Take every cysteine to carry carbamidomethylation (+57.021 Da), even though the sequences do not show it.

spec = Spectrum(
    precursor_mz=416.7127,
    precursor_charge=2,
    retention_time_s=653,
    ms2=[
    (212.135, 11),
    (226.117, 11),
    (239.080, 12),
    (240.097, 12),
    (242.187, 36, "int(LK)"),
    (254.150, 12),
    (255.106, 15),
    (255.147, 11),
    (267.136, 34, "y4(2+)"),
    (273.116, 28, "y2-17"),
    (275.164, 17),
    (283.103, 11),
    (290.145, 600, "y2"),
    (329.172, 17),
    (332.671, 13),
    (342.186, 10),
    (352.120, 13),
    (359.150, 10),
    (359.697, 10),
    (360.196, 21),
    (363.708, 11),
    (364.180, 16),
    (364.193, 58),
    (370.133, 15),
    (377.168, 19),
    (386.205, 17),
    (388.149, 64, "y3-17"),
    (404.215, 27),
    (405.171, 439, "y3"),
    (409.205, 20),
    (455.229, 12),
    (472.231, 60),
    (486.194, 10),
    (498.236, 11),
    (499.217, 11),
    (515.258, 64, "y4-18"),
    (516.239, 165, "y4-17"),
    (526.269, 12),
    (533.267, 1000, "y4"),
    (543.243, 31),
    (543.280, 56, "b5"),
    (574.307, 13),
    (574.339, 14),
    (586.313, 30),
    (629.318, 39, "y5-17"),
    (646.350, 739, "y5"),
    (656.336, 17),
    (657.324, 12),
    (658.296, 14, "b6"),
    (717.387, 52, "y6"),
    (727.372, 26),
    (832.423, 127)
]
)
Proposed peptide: DALKDDR
Reliability: 0.99
Calculated mass: 831.4086 Da
Mass error: +2.6 ppm
Matched intensity: 81%
Source protein: Ribonuclease E (rne, A0A0H3CAR6)
Position in protein: 422-428
Residues the ladder does not order: none

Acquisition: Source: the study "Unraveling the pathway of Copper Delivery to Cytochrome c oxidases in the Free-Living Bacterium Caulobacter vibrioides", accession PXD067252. Species: Caulobacter vibrioides NA1000. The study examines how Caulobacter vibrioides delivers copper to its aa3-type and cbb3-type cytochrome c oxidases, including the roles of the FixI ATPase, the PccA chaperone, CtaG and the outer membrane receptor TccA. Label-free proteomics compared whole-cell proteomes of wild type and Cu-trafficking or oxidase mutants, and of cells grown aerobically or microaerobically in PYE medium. The sample: strain: NA1000; material: whole cells. The digest was prepared with trypsin. Measured on timsTOF Pro.